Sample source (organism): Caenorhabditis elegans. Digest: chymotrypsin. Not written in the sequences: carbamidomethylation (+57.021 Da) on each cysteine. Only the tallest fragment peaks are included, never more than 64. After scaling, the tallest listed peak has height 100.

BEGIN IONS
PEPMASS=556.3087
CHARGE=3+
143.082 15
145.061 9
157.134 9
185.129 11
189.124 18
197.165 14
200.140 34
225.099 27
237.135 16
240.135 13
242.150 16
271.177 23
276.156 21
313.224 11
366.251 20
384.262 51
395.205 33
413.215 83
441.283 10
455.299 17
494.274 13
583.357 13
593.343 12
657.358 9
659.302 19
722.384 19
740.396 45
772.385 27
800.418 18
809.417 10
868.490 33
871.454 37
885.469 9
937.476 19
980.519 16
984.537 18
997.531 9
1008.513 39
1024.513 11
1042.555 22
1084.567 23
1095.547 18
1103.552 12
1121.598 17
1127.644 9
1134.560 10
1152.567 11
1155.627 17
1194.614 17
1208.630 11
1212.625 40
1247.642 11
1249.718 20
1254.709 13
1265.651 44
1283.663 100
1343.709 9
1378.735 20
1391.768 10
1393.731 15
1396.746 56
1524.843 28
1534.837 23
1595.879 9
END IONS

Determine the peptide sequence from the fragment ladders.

Precursor: m/z 556.3087; charge: 3+; neutral mass: 1665.904 Da.

y series, C-terminal end first, starting from the mass of water plus a proton (19.018):
y2 189.124: +170.106 = a mass that would fit A + V, or G + L/I
y3 276.156: +87.032 = S
y4 413.215: +137.059 = H
y ion 740.396: +327.181 = residues not identified by this step
y ion 868.490: +128.094 = K
y ion 997.531: +129.041 = E
y ion 1084.567: +87.036 = S
y ion 1212.625: +128.058 = a mass that would fit Q, or A + G
y ion 1283.663: +71.038 = A
y ion 1396.746: +113.083 = L/I
y ion 1524.843: +128.097 = K
y ion 1595.879: +71.036 = A
From: last y ion; to: whole peptide (MH+); difference: 71.03 = A

b series, read from the N-terminus, starting from a proton (1.007):
b2 143.082: +142.075 = tentatively A + A
b3 271.177: +128.095 = K
b4 384.262: +113.085 = L/I
b5 455.299: +71.037 = A
b ion 583.357: +128.058 = a mass that would fit Q, or A + G
b ion 1042.555: +459.198 = residues not identified by this step
b ion 1254.709: +212.154 = a mass that would fit L/I + V
b ion 1391.768: +137.059 = H
Remainder from the last b ion to MH+ minus water: 257.13 = a mass that would fit A + W, or E + K, or R + T

Across the two ladders, b 1042.555 to the complement of y 740.396: 115.03 = D

Combined: AAKLA[gap 128.058]SEKD[gap 212.154]HS[gap 170.106]. These steps give only the mass of each gap. Mass does not tell L from I, so L stands for either.

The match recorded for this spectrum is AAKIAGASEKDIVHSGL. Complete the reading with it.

GA weighs 128.059, for the gap of 128.058.
IV weighs 212.152, for the gap of 212.154.
GL weighs 170.106, for the gap of 170.106.
Calculated mass 1665.905 Da; observed 1665.904 Da.

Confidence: 0.99
Fragment ions: y2 = 189.124, y3 = 276.156, y4 = 413.215, y7 = 740.396, y8 = 868.490, y9 = 997.531, y10 = 1084.567, y12 = 1212.625, y13 = 1283.663, y14 = 1396.746, y15 = 1524.843, y16 = 1595.879, b2 = 143.082, b3 = 271.177, b4 = 384.262, b5 = 455.299, b7 = 583.357, b11 = 1042.555, b13 = 1254.709, b14 = 1391.768, y4-H2O = 395.205, y5-H2O = 494.274, y7-H2O = 722.384, y12-H2O = 1194.614, y13-H2O = 1265.651, y14-H2O = 1378.735, b4-H2O = 366.251, int SG = 145.061, int IA-CO = 157.134, int IA = 185.129, int AK = 200.140, int HS = 225.099, int VH = 237.135, int IAG = 242.150, int AKI = 313.224